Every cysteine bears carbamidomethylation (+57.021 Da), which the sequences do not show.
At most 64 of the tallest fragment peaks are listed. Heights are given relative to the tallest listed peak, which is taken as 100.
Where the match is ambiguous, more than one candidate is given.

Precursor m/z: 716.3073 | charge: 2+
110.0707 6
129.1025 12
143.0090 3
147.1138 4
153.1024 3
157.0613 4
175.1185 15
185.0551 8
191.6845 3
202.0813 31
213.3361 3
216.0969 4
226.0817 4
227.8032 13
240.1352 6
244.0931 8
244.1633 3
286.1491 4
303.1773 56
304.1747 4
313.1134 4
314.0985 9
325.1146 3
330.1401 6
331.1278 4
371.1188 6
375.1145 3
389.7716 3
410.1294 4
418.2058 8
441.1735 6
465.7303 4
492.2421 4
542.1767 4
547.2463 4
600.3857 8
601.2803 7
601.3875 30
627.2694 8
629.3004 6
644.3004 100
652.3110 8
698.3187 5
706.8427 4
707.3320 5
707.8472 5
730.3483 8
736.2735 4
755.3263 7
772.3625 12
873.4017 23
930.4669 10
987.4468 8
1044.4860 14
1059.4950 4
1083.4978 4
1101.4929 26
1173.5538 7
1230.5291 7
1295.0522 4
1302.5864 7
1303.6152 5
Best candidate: SNEGGNTQPEDQR - 0.99
Chemical formula: C54H86N20O26 | Monoisotopic mass: 1430.6022 Da | Intensity explained: 63% | Bond coverage: 11 of 12 | Protein: E3 ubiquitin-protein ligase RNF213 (Rnf213, E9Q555) | Observed mass: 1430.600 Da
Labelled peaks: 175.1185 = y(1)+ | 185.0551 = b(2)-NH3+ | 202.0813 = b(2)+ | 216.0969 = NT internal | 226.0817 = NE-H2O internal | 244.0931 = NE internal | 286.1491 = y(2)-NH3+ | 303.1773 = y(2)+ | 313.1134 = b(3)-H2O+ | 314.0985 = b(3)-NH3+ | 330.1401 = GGNT internal | 331.1278 = b(3)+ | 371.1188 = b(4)-NH3+ | 418.2058 = y(3)+ | 542.1767 = b(6)-NH3+ | 547.2463 = y(4)+ | 627.2694 = y(5)-NH3+ | 644.3004 = y(5)+ | 755.3263 = y(6)-NH3+ | 772.3625 = y(6)+ | 873.4017 = y(7)+ | 987.4468 = y(8)+ | 1044.4860 = y(9)+ | 1083.4978 = y(10)-H2O+ | 1101.4929 = y(10)+ | 1230.5291 = y(11)+
Apparently also in the isolation window: KENESLTHSTER/2 at m/z 715.85, with 492.2421 = y(4)+ | 629.3004 = y(5)+ | 730.3483 = y(6)+ | 930.4669 = y(8)+ | 1173.5538 = y(10)+ | 1302.5864 = y(11)+

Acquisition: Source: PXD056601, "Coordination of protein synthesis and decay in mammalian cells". Source species: Mus musculus. Proteins were proteolysed with trypsin. These are HCD spectra acquired on Orbitrap Exploris 480.